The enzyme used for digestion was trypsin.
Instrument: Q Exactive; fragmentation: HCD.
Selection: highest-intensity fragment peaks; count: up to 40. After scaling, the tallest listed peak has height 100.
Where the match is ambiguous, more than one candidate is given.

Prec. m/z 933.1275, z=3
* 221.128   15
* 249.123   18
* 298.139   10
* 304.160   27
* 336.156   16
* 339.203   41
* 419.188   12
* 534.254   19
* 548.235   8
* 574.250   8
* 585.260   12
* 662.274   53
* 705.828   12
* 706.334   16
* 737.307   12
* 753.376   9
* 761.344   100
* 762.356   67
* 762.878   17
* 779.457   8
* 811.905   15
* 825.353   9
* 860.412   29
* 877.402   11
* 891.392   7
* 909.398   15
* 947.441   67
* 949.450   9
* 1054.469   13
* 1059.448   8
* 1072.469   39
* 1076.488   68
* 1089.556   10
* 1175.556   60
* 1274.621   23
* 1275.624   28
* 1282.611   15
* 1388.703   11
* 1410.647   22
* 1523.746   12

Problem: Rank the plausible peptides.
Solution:
#1 TFSPTPDYYPLQLVVESVVNEDER (confidence 99%)

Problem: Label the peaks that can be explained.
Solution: [(304.160, "y2+ +ER"), (419.188, "y3+ +D"), (548.235, "y4+ +E"), (662.274, "y5+ +N"), (761.344, "y6+ +V"), (860.412, "y7+ +V"), (947.441, "y8+ +S"), (1076.488, "y9+ +E"), (1175.556, "y10+ +V"), (1274.621, "y11+ +V"), (249.123, "b2+ +TF"), (336.156, "b3+ +S"), (534.254, "b5+ +PT"), (909.398, "b8+ +PDY"), (1072.469, "b9+ +Y"), (1282.611, "b11+ +PL"), (1410.647, "b12+ +Q"), (1523.746, "b13+ +L"), (1059.448, "y9-NH3+"), (891.392, "b8-H2O+"), (221.128, "a2+"), (339.203, "int. PLQ"), (574.250, "int. PTPDY"), (1275.624, "y11+ M+1")]

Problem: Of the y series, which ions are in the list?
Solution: y2, y3, y4, y5, y6, y7, y8, y9, y10 and y11.

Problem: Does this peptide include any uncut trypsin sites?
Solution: Zero missed sites.